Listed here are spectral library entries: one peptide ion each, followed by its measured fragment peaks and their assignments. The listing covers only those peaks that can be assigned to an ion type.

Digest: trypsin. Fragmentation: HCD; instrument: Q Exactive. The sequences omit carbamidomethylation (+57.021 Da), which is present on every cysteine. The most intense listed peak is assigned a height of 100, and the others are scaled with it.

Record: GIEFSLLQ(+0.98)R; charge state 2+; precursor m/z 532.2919
84.045	4	imm. E-H2O
86.097	41	imm. L/I
102.055	11	imm. E
112.087	1	imm. R-NH3
120.081	10	imm. F
143.118	100	a2
158.092	1	y1-NH3
171.113	37	b2
173.128	3	internal-SL-CO
175.119	17	y1
201.123	2	internal-SL
215.138	1	internal-IE-CO
235.107	1	internal-FS
243.134	3	internal-IE
249.123	5	internal-EF-CO
259.108	1	internal-EF-H2O
277.118	1	internal-EF
287.134	2	y2-NH3
300.155	6	b3
304.161	7	y2
330.180	1	internal-FSL-H2O
346.139	3	internal-EFS-H2O
348.191	1	internal-FSL
364.149	1	internal-EFS
400.217	2	y3-NH3
417.245	10	y3
530.329	6	y4
617.360	20	y5
764.428	22	y6
875.460	4	y7-H2O
893.471	21	y7
Posterior probability: 0.99